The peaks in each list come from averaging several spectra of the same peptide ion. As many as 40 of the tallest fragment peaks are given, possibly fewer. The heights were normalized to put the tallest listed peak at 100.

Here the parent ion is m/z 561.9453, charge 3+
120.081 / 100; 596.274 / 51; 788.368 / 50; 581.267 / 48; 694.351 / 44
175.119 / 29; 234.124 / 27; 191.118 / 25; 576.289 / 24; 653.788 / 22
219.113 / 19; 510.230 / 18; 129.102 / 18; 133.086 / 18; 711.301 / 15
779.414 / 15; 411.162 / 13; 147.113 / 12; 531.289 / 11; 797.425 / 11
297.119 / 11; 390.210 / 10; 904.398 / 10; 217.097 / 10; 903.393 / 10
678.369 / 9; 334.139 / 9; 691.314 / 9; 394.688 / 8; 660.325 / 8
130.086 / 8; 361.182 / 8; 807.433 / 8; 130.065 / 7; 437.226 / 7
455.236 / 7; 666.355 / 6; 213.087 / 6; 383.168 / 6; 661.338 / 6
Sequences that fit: {"DTGHVAIIT[Phospho]QLHGNK": "99%"}
Calculated monoisotopic mass: 1682.8141 Da; Matched intensity: 30%; Protein's organism: Escherichia coli; Stretches of unproven order: D1-H4, T9-L11, H12-N14
Identified fragments: b6 (581.267), b7 (694.351), b5 (510.230), y1-H2O (129.102), y7-H3PO4 (779.414), b4 (411.162), y1 (147.113), y7-H3PO4++ (390.210), y1-NH3 (130.086), b8 (807.433), y4-H2O (437.226), y4 (455.236), a7 (666.355), a4 (383.168)

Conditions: Derived from Escherichia coli. Acquired with HCD fragmentation.